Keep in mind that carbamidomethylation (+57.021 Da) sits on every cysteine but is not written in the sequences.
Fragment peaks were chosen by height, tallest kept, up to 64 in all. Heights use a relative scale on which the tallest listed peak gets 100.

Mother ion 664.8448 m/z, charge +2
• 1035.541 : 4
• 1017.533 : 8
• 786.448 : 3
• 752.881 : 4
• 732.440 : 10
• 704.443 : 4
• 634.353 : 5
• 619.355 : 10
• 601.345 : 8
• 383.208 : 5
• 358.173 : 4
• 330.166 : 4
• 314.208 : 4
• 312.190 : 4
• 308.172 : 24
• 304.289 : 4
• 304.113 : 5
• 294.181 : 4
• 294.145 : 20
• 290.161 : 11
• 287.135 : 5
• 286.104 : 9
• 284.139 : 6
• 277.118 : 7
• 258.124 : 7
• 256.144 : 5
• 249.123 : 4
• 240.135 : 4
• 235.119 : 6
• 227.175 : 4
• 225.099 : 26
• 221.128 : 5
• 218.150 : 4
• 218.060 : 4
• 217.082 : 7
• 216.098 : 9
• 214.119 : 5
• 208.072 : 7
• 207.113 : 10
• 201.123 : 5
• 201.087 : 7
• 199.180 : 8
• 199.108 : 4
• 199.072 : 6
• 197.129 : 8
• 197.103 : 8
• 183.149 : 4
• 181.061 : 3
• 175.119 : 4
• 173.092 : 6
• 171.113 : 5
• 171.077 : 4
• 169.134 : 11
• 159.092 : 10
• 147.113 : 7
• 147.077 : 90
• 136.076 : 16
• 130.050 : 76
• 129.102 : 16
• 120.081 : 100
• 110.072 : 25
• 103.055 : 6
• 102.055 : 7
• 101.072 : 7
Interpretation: GIHPTIISESFQ - near certain, 99%
Modified residues: none
Calculated mass: 1327.6772 Da
Error: -1.6 ppm
Intensity explained: 67%
Cleavages seen: 6 of 11
Peptide ends: one end was not made by the enzyme
Residues whose order the peaks leave open: G1-I2, P4-I6, S8-S10
Fragment matches:
• 1035.541 : 4 [b10]
• 1017.533 : 8 [b10-H2O]
• 786.448 : 3 [unknown]
• 752.881 : 4 [unknown]
• 732.440 : 10 [b7]
• 704.443 : 4 [a7]
• 634.353 : 5 [unknown]
• 619.355 : 10 [b6]
• 601.345 : 8 [b6-H2O]
• 383.208 : 5 [unknown]
• 358.173 : 4 [unknown]
• 330.166 : 4 [internal ISE]
• 314.208 : 4 [internal IIS]
• 312.190 : 4 [internal PTI]
• 308.172 : 24 [b3]
• 304.289 : 4 [unknown]
• 304.113 : 5 [internal SES]
• 294.181 : 4 [internal PTI-H2O]
• 294.145 : 20 [y2]
• 290.161 : 11 [b3-H2O]
• 287.135 : 5 [unknown]
• 286.104 : 9 [internal SES-H2O]
• 284.139 : 6 [unknown]
• 277.118 : 7 [y2-NH3]
• 258.124 : 7 [unknown]
• 256.144 : 5 [unknown]
• 249.123 : 4 [unknown]
• 240.135 : 4 [unknown]
• 235.119 : 6 [internal HP]
• 227.175 : 4 [internal II]
• 225.099 : 26 [unknown]
• 221.128 : 5 [unknown]
• 218.150 : 4 [unknown]
• 218.060 : 4 [unknown]
• 217.082 : 7 [internal SE]
• 216.098 : 9 [unknown]
• 214.119 : 5 [unknown]
• 208.072 : 7 [unknown]
• 207.113 : 10 [unknown]
• 201.123 : 5 [internal IS]
• 201.087 : 7 [unknown]
• 199.180 : 8 [internal II-CO]
• 199.108 : 4 [internal PT]
• 199.072 : 6 [internal SE-H2O]
• 197.129 : 8 [unknown]
• 197.103 : 8 [unknown]
• 183.149 : 4 [unknown]
• 181.061 : 3 [unknown]
• 175.119 : 4 [unknown]
• 173.092 : 6 [unknown]
• 171.113 : 5 [b2]
• 171.077 : 4 [unknown]
• 169.134 : 11 [unknown]
• 159.092 : 10 [unknown]
• 147.113 : 7 [unknown]
• 147.077 : 90 [y1]
• 136.076 : 16 [unknown]
• 130.050 : 76 [y1-NH3]
• 129.102 : 16 [unknown]
• 120.081 : 100 [imm F]
• 110.072 : 25 [imm H]
• 103.055 : 6 [unknown]
• 102.055 : 7 [imm E]
• 101.072 : 7 [imm Q]

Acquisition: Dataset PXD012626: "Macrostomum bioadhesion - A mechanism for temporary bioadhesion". Source organism: Macrostomum lignano. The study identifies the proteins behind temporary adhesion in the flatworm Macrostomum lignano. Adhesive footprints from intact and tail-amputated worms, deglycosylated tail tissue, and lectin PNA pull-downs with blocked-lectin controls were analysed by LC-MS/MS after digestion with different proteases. Sample conditions: strain: DV1. enzyme=trypsin. Instrument and fragmentation method: Q Exactive, HCD.